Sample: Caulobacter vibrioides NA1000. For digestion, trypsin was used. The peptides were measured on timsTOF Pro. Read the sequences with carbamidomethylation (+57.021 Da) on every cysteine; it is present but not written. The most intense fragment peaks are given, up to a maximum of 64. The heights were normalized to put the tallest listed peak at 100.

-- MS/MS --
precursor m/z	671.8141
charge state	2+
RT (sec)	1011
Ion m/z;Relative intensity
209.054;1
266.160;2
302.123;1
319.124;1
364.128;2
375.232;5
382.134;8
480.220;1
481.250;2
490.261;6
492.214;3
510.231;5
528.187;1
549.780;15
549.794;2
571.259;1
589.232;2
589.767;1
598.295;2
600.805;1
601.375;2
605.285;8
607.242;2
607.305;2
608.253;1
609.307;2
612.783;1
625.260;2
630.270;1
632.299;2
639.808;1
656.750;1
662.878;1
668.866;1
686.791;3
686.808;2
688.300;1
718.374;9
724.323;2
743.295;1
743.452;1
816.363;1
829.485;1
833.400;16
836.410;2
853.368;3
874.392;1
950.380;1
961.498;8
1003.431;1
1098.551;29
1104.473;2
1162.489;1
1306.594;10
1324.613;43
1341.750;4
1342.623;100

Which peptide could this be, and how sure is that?
* EDHKDLDDSIR - 0.99

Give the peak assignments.
364.13 [b(3)-H2O]; 375.23 [y(3)]; 382.13 [b(3)]; 481.25 [y(8)++]; 490.26 [y(4)]; 492.21 [b(4)-H2O]; 510.23 [b(4)]; 549.78 [y(9)++]; 598.30 [y(10)-H2O++]; 605.29 [y(5)]; 607.24 [b(5)-H2O]; 625.26 [b(5)]; 718.37 [y(6)]; 816.36 [y(7)-NH3]; 833.40 [y(7)]; 853.37 [b(7)]; 950.38 [b(8)-H2O]; 961.50 [y(8)]; 1098.55 [y(9)]; 1342.62 [parent]